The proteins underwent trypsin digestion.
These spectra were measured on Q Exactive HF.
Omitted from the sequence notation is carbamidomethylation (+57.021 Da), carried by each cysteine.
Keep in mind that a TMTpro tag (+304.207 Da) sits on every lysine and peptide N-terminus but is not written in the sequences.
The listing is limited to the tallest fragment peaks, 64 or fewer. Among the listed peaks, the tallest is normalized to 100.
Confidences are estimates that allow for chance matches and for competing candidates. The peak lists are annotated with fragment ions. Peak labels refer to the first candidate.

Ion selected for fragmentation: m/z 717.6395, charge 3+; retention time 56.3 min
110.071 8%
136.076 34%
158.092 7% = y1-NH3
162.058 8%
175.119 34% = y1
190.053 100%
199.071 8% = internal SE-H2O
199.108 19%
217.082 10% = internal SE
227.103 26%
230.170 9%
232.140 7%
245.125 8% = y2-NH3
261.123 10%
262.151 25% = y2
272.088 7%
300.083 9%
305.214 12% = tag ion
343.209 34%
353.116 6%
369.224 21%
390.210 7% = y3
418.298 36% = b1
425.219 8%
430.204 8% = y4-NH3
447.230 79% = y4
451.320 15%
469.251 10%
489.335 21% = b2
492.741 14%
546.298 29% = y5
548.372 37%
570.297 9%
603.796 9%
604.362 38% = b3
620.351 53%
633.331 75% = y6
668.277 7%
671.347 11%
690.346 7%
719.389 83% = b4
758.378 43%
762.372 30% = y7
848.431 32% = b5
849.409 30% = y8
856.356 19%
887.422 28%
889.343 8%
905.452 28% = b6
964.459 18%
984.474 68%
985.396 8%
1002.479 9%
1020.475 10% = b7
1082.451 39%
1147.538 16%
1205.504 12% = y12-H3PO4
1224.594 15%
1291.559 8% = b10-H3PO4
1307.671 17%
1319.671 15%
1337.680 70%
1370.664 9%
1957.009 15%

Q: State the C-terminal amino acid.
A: R, arginine.

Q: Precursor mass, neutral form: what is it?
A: Neutral mass: 2149.897 Da; formula: (m/z − 1.00728) × 3.

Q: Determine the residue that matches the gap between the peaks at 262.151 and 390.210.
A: The two peaks differ by 128.059; this matches glutamine (Q), residue mass 128.059.

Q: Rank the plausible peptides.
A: LADDEGDS[Phospho]DSESVGQSR
Assignment confidence: 98%

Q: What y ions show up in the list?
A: y1, y2, y3, y4, y5, y6, y7 and y8.

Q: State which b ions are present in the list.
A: b1, b2, b3, b4, b5, b6 and b7.

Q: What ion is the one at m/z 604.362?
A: You are looking at b3 at m/z 604.362, which corresponds to the first 3 residues (LAD), charge 1+.